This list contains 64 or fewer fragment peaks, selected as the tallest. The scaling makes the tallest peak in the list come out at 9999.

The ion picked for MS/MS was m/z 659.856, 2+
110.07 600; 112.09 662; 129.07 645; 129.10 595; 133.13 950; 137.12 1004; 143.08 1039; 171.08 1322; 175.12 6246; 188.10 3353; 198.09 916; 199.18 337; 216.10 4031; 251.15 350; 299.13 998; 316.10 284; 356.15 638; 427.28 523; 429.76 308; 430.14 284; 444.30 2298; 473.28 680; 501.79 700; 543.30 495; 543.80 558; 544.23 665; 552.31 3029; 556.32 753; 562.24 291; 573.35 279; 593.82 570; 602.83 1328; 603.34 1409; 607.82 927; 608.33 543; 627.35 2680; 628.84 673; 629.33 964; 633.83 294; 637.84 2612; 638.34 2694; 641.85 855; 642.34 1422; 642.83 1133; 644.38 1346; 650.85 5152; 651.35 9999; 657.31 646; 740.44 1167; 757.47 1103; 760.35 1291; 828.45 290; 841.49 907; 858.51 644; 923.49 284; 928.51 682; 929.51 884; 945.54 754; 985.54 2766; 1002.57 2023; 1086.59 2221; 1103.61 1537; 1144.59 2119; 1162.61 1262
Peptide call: NTTGSTIAEIRR
Conf.: very high, 99%
Other contenders: n/a
Elemental formula: C53H95N19O20
Intensity explained: 73%
Bonds covered: 10 of 11
Source protein: MYND-type zinc finger-containing chromatin reader ZMYND8 (ZMYND8, Q9ULU4)
Location: 951-962
Residues the ladder does not order: I10-R11
What each peak is: 651.35 -> p-NH3(2+) | 175.12 -> y1 | 650.85 -> p-H2O(2+) | 216.10 -> b2 | 188.10 -> a2 | 552.31 -> y10(2+) | 985.54 -> y9-NH3 | 627.35 -> y5-NH3 | 444.30 -> y3 | 1086.59 -> y10-NH3 | 1144.59 -> b11 | 1002.57 -> y9 | 1103.61 -> y10 | 603.34 -> y11(2+) iso1 | 644.38 -> y5 | 602.83 -> y11(2+) | 740.44 -> y6-NH3 | 757.47 -> y6 | 299.13 -> b3-H2O | 198.09 -> b2-H2O | 841.49 -> y7-NH3 | 945.54 -> y8 | 556.32 -> y4-NH3 | 501.79 -> y9(2+) | 928.51 -> y8-NH3 | 473.28 -> y8(2+) | 544.23 -> b6-H2O | 112.09 -> imm R-NH3 | 858.51 -> y7 | 356.15 -> b4-H2O | 593.82 -> y11-H2O(2+) | 543.80 -> y10-NH3(2+) | 427.28 -> y3-NH3 | 543.30 -> y10-H2O(2+) | 429.76 -> y7(2+) | 562.24 -> b6 | 573.35 -> y4

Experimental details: The sample was sourced from Homo sapiens. Conditions of this sample: extract: whole proteome; method: triplex SILAC (light/medium/heavy), basic reversed-phase fractionation, Q Exactive; silac mix: light lenalidomide 1 uM, medium lenalidomide 10 uM, heavy DMSO; fraction: 16. The protease used was trypsin. The spectra were recorded with HCD fragmentation.